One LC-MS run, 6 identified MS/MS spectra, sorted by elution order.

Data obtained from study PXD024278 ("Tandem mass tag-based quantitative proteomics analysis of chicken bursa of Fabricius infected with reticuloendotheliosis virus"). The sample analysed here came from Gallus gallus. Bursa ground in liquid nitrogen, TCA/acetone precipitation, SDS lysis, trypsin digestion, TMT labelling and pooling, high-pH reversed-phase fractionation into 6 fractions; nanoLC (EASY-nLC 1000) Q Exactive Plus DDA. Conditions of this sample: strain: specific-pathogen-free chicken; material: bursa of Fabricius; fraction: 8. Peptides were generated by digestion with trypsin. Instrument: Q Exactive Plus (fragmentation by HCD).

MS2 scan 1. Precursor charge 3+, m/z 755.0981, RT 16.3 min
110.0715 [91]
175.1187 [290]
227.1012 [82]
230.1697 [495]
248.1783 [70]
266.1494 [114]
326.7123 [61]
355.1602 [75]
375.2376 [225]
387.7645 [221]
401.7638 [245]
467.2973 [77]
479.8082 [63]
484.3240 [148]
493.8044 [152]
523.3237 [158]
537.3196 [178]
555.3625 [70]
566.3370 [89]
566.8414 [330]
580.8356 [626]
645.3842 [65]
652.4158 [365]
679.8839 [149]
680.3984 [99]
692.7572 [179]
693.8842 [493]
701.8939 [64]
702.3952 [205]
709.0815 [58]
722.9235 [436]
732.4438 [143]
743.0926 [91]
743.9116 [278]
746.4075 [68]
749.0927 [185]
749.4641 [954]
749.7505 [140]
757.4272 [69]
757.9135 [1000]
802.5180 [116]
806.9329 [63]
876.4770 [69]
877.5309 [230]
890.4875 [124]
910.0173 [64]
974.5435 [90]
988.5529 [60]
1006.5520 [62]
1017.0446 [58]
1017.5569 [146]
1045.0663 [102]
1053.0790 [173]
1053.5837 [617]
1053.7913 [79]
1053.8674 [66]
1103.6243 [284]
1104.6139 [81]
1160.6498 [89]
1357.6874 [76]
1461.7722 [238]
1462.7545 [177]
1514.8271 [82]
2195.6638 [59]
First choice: (tmt)-SQK(tmt)PSSSPEQPPAPVLR
Match probability: 99%
Modified residues: a TMT 6/10/11-plex tag on the N-terminus and a TMT 6/10/11-plex tag on K3 | Cleavages seen: 12 of 16
Annotated peaks:
110.0715 [91] unknown
175.1187 [290] y1
227.1012 [82] int. PE
230.1697 [495] whole tag
248.1783 [70] unknown
266.1494 [114] int. PPA
326.7123 [61] y6²⁺
355.1602 [75] int. PEQ
375.2376 [225] y7²⁺
387.7645 [221] unknown
401.7638 [245] b3²⁺
467.2973 [77] y4-NH3
479.8082 [63] unknown
484.3240 [148] y4
493.8044 [152] b5²⁺
523.3237 [158] unknown
537.3196 [178] b6²⁺
555.3625 [70] y5
566.3370 [89] unknown
566.8414 [330] unknown
580.8356 [626] b7²⁺
645.3842 [65] unknown
652.4158 [365] y6
679.8839 [149] unknown
680.3984 [99] unknown
692.7572 [179] unknown
693.8842 [493] b9²⁺
701.8939 [64] unknown
702.3952 [205] unknown
709.0815 [58] unknown
722.9235 [436] unknown
732.4438 [143] y7-NH3
743.0926 [91] unknown
743.9116 [278] unknown
746.4075 [68] unknown
749.0927 [185] parent-H2O³⁺
749.4641 [954] y7
749.7505 [140] unknown
757.4272 [69] unknown
757.9135 [1000] b10²⁺
802.5180 [116] b3
806.9329 [63] unknown
876.4770 [69] unknown
877.5309 [230] y8
890.4875 [124] b13²⁺
910.0173 [64] y15²⁺
974.5435 [90] unknown
988.5529 [60] b15²⁺
1006.5520 [62] unknown
1017.0446 [58] unknown
1017.5569 [146] unknown
1045.0663 [102] unknown
1053.0790 [173] unknown
1053.5837 [617] unknown
1053.7913 [79] unknown
1053.8674 [66] unknown
1103.6243 [284] y10
1104.6139 [81] unknown
1160.6498 [89] b7
1357.6874 [76] unknown
1461.7722 [238] y14
1462.7545 [177] unknown
1514.8271 [82] b10
2195.6638 [59] unknown

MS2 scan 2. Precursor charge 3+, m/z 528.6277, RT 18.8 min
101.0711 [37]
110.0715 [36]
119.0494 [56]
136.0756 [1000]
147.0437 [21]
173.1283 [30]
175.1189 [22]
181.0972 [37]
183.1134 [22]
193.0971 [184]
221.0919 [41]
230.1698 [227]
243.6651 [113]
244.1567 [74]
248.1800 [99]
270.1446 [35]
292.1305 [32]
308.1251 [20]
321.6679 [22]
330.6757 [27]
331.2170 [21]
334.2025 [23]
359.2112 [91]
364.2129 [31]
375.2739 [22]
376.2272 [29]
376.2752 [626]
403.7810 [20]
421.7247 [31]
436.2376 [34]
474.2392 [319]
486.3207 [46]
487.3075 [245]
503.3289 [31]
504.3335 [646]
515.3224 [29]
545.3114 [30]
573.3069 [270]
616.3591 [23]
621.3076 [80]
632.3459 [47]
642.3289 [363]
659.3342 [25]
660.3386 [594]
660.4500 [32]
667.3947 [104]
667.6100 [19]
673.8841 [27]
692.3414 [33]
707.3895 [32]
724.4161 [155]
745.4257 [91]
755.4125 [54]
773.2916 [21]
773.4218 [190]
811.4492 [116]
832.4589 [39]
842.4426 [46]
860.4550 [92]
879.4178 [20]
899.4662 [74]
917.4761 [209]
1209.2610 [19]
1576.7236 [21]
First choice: (tmt)-EDVSLSGYQK(tmt)
Match probability: 99%
Modified residues: a TMT 6/10/11-plex tag on the N-terminus and a TMT 6/10/11-plex tag on K10 | Cleavages seen: 9 of 9
Annotated peaks:
101.0711 [37] imm Q
110.0715 [36] unknown
119.0494 [56] unknown
136.0756 [1000] imm Y
147.0437 [21] unknown
173.1283 [30] unknown
175.1189 [22] unknown
181.0972 [37] unknown
183.1134 [22] unknown
193.0971 [184] int. GY-CO
221.0919 [41] int. GY
230.1698 [227] whole tag
243.6651 [113] unknown
244.1567 [74] y2-NH3²⁺
248.1800 [99] unknown
270.1446 [35] unknown
292.1305 [32] int. YQ
308.1251 [20] int. SGY
321.6679 [22] unknown
330.6757 [27] unknown
331.2170 [21] a1
334.2025 [23] y3²⁺
359.2112 [91] b1
364.2129 [31] unknown
375.2739 [22] unknown
376.2272 [29] unknown
376.2752 [626] y1
403.7810 [20] unknown
421.7247 [31] unknown
436.2376 [34] unknown
474.2392 [319] b2
486.3207 [46] y2-H2O
487.3075 [245] y2-NH3
503.3289 [31] unknown
504.3335 [646] y2
515.3224 [29] unknown
545.3114 [30] a3
573.3069 [270] b3
616.3591 [23] unknown
621.3076 [80] unknown
632.3459 [47] a4
642.3289 [363] b4-H2O
659.3342 [25] unknown
660.3386 [594] b4
660.4500 [32] unknown
667.3947 [104] y3
667.6100 [19] unknown
673.8841 [27] unknown
692.3414 [33] unknown
707.3895 [32] y4-NH3
724.4161 [155] y4
745.4257 [91] a5
755.4125 [54] b5-H2O
773.2916 [21] unknown
773.4218 [190] b5
811.4492 [116] y5
832.4589 [39] a6
842.4426 [46] b6-H2O
860.4550 [92] b6
879.4178 [20] unknown
899.4662 [74] b7-H2O
917.4761 [209] b7
1209.2610 [19] unknown
1576.7236 [21] unknown

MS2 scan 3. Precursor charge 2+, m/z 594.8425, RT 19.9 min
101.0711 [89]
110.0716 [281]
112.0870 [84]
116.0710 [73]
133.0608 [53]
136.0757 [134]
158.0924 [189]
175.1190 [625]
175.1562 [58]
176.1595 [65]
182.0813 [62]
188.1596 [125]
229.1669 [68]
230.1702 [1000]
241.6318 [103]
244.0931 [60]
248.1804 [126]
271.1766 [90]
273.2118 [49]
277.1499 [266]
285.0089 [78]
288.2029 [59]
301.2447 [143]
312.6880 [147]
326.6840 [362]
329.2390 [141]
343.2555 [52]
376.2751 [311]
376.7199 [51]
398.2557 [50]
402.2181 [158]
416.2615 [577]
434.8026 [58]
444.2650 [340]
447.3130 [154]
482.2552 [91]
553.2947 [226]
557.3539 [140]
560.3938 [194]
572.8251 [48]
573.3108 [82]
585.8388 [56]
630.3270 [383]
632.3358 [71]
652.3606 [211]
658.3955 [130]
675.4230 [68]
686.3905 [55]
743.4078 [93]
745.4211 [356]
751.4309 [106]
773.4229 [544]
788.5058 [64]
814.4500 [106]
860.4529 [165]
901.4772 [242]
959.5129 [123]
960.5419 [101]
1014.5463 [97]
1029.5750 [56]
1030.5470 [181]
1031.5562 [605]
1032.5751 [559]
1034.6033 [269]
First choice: (tmt)-VDITDQIR
Match probability: 99%
Modified residues: a TMT 6/10/11-plex tag on the N-terminus | Cleavages seen: 7 of 7
Annotated peaks:
101.0711 [89] imm Q
110.0716 [281] unknown
112.0870 [84] imm R-NH3
116.0710 [73] unknown
133.0608 [53] unknown
136.0757 [134] unknown
158.0924 [189] y1-NH3
175.1190 [625] y1
175.1562 [58] unknown
176.1595 [65] unknown
182.0813 [62] unknown
188.1596 [125] unknown
229.1669 [68] unknown
230.1702 [1000] whole tag
241.6318 [103] unknown
244.0931 [60] unknown
248.1804 [126] unknown
271.1766 [90] y2-NH3
273.2118 [49] unknown
277.1499 [266] unknown
285.0089 [78] unknown
288.2029 [59] y2
301.2447 [143] a1
312.6880 [147] unknown
326.6840 [362] unknown
329.2390 [141] b1
343.2555 [52] unknown
376.2751 [311] unknown
376.7199 [51] unknown
398.2557 [50] unknown
402.2181 [158] unknown
416.2615 [577] y3
434.8026 [58] unknown
444.2650 [340] b2
447.3130 [154] unknown
482.2552 [91] unknown
553.2947 [226] unknown
557.3539 [140] b3
560.3938 [194] unknown
572.8251 [48] unknown
573.3108 [82] unknown
585.8388 [56] parent-H2O²⁺
630.3270 [383] unknown
632.3358 [71] y5
652.3606 [211] unknown
658.3955 [130] b4
675.4230 [68] unknown
686.3905 [55] unknown
743.4078 [93] unknown
745.4211 [356] y6
751.4309 [106] unknown
773.4229 [544] b5
788.5058 [64] unknown
814.4500 [106] unknown
860.4529 [165] y7
901.4772 [242] b6
959.5129 [123] unknown
960.5419 [101] unknown
1014.5463 [97] unknown
1029.5750 [56] unknown
1030.5470 [181] unknown
1031.5562 [605] unknown
1032.5751 [559] unknown
1034.6033 [269] unknown

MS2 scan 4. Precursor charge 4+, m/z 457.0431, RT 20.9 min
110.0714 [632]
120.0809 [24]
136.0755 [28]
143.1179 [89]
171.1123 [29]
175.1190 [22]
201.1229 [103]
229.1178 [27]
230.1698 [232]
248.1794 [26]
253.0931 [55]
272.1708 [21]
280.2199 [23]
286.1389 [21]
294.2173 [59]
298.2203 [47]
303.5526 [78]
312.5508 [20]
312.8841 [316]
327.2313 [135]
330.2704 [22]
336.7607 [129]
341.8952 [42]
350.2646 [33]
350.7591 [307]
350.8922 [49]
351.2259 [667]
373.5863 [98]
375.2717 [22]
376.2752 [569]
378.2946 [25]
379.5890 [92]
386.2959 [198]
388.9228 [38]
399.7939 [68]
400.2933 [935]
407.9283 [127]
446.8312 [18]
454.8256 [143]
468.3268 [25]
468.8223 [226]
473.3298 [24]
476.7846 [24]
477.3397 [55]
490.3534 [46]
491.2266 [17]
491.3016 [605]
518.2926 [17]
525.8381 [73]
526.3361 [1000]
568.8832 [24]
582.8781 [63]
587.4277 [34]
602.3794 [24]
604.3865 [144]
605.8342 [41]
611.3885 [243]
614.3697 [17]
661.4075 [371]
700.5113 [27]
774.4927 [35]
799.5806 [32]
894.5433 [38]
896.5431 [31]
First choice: (tmt)-K(tmt)IVHDLGLDK(tmt)
Match probability: 99%
Modified residues: a TMT 6/10/11-plex tag on the N-terminus, a TMT 6/10/11-plex tag on K1 and a TMT 6/10/11-plex tag on K10 | Cleavages seen: 9 of 9
Annotated peaks:
110.0714 [632] imm H
120.0809 [24] unknown
136.0755 [28] unknown
143.1179 [89] int. LG-CO
171.1123 [29] int. LG
175.1190 [22] unknown
201.1229 [103] int. DL-CO
229.1178 [27] int. DL
230.1698 [232] whole tag
248.1794 [26] unknown
253.0931 [55] int. HD
272.1708 [21] unknown
280.2199 [23] unknown
286.1389 [21] int. DLG
294.2173 [59] b1²⁺
298.2203 [47] unknown
303.5526 [78] unknown
312.5508 [20] unknown
312.8841 [316] b4³⁺
327.2313 [135] unknown
330.2704 [22] unknown
336.7607 [129] unknown
341.8952 [42] unknown
350.2646 [33] unknown
350.7591 [307] b2²⁺
350.8922 [49] unknown
351.2259 [667] b5³⁺
373.5863 [98] unknown
375.2717 [22] unknown
376.2752 [569] y1
378.2946 [25] unknown
379.5890 [92] unknown
386.2959 [198] unknown
388.9228 [38] b6³⁺
399.7939 [68] unknown
400.2933 [935] b3²⁺
407.9283 [127] b7³⁺
446.8312 [18] unknown
454.8256 [143] unknown
468.3268 [25] unknown
468.8223 [226] b4²⁺
473.3298 [24] unknown
476.7846 [24] unknown
477.3397 [55] unknown
490.3534 [46] unknown
491.2266 [17] unknown
491.3016 [605] y2
518.2926 [17] unknown
525.8381 [73] unknown
526.3361 [1000] b5²⁺
568.8832 [24] unknown
582.8781 [63] b6²⁺
587.4277 [34] b1
602.3794 [24] b7-H2O²⁺
604.3865 [144] y3
605.8342 [41] unknown
611.3885 [243] b7²⁺
614.3697 [17] unknown
661.4075 [371] y4
700.5113 [27] b2
774.4927 [35] y5
799.5806 [32] b3
894.5433 [38] unknown
896.5431 [31] unknown

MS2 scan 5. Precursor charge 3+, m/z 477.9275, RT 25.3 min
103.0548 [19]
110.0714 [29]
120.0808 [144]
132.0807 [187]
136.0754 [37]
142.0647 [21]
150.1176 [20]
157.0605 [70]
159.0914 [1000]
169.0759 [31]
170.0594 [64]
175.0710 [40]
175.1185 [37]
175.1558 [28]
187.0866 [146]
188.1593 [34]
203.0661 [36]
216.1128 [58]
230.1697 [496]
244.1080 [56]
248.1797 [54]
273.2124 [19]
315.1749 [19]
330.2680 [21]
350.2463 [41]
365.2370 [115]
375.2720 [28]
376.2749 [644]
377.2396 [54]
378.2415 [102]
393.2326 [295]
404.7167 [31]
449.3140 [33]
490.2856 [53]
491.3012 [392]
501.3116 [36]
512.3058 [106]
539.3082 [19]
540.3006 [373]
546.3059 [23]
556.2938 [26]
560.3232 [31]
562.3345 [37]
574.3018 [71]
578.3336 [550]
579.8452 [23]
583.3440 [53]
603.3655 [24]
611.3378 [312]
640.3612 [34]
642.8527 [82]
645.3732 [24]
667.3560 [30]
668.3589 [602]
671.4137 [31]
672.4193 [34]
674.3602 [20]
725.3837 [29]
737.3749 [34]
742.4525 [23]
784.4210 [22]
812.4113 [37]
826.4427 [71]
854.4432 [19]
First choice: (tmt)-YFAGWSDK(tmt)
Match probability: 99%
Modified residues: a TMT 6/10/11-plex tag on the N-terminus and a TMT 6/10/11-plex tag on K8 | Cleavages seen: 7 of 7
Annotated peaks:
103.0548 [19] unknown
110.0714 [29] unknown
120.0808 [144] imm F
132.0807 [187] unknown
136.0754 [37] imm Y
142.0647 [21] unknown
150.1176 [20] unknown
157.0605 [70] unknown
159.0914 [1000] imm W
169.0759 [31] unknown
170.0594 [64] unknown
175.0710 [40] int. SD-CO
175.1185 [37] unknown
175.1558 [28] unknown
187.0866 [146] unknown
188.1593 [34] unknown
203.0661 [36] int. SD
216.1128 [58] int. GW-CO
230.1697 [496] whole tag
244.1080 [56] int. GW
248.1797 [54] unknown
273.2124 [19] unknown
315.1749 [19] unknown
330.2680 [21] unknown
350.2463 [41] unknown
365.2370 [115] a1
375.2720 [28] unknown
376.2749 [644] y1
377.2396 [54] unknown
378.2415 [102] unknown
393.2326 [295] b1
404.7167 [31] unknown
449.3140 [33] unknown
490.2856 [53] unknown
491.3012 [392] y2
501.3116 [36] unknown
512.3058 [106] a2
539.3082 [19] unknown
540.3006 [373] b2
546.3059 [23] unknown
556.2938 [26] unknown
560.3232 [31] y3-H2O
562.3345 [37] unknown
574.3018 [71] unknown
578.3336 [550] y3
579.8452 [23] unknown
583.3440 [53] a3
603.3655 [24] unknown
611.3378 [312] b3
640.3612 [34] a4
642.8527 [82] unknown
645.3732 [24] unknown
667.3560 [30] unknown
668.3589 [602] b4
671.4137 [31] unknown
672.4193 [34] unknown
674.3602 [20] unknown
725.3837 [29] unknown
737.3749 [34] unknown
742.4525 [23] unknown
784.4210 [22] unknown
812.4113 [37] unknown
826.4427 [71] a5
854.4432 [19] b5

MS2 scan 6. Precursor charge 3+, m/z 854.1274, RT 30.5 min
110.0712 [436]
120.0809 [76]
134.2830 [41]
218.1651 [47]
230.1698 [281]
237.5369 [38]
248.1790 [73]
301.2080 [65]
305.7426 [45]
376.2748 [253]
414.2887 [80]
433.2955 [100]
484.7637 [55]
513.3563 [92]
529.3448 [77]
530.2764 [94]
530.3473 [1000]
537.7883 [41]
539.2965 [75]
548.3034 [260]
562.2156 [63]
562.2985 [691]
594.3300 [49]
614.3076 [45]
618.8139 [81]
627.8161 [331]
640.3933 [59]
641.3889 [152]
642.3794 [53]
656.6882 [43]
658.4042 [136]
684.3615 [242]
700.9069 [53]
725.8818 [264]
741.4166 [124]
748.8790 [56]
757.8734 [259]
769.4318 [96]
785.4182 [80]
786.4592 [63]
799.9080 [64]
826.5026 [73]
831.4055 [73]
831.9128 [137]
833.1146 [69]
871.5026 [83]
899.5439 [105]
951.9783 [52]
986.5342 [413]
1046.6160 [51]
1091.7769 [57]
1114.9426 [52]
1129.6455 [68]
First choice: (tmt)-ALVQTEDHMLM(ox)FLQQPGK(tmt)
Match probability: 99%
Modified residues: a TMT 6/10/11-plex tag on the N-terminus, oxidation on M11 and a TMT 6/10/11-plex tag on K18 | Cleavages seen: 15 of 17
Annotated peaks:
110.0712 [436] imm H
120.0809 [76] imm F
134.2830 [41] unknown
218.1651 [47] unknown
230.1698 [281] whole tag
237.5369 [38] unknown
248.1790 [73] unknown
301.2080 [65] b1
305.7426 [45] unknown
376.2748 [253] y1
414.2887 [80] b2
433.2955 [100] y2
484.7637 [55] unknown
513.3563 [92] b3
529.3448 [77] unknown
530.2764 [94] unknown
530.3473 [1000] y3
537.7883 [41] unknown
539.2965 [75] unknown
548.3034 [260] unknown
562.2156 [63] unknown
562.2985 [691] b8²⁺
594.3300 [49] unknown
614.3076 [45] unknown
618.8139 [81] b9-H2O²⁺
627.8161 [331] b9²⁺
640.3933 [59] y4-H2O
641.3889 [152] unknown
642.3794 [53] unknown
656.6882 [43] unknown
658.4042 [136] y4
684.3615 [242] b10²⁺
700.9069 [53] unknown
725.8818 [264] unknown
741.4166 [124] unknown
748.8790 [56] b11-H2O²⁺
757.8734 [259] b11²⁺
769.4318 [96] y5-NH3
785.4182 [80] unknown
786.4592 [63] y5
799.9080 [64] unknown
826.5026 [73] unknown
831.4055 [73] b12²⁺
831.9128 [137] b12²⁺ 13C
833.1146 [69] unknown
871.5026 [83] b6
899.5439 [105] y6
951.9783 [52] b14²⁺
986.5342 [413] b7
1046.6160 [51] y7
1091.7769 [57] unknown
1114.9426 [52] unknown
1129.6455 [68] y8-CH4SO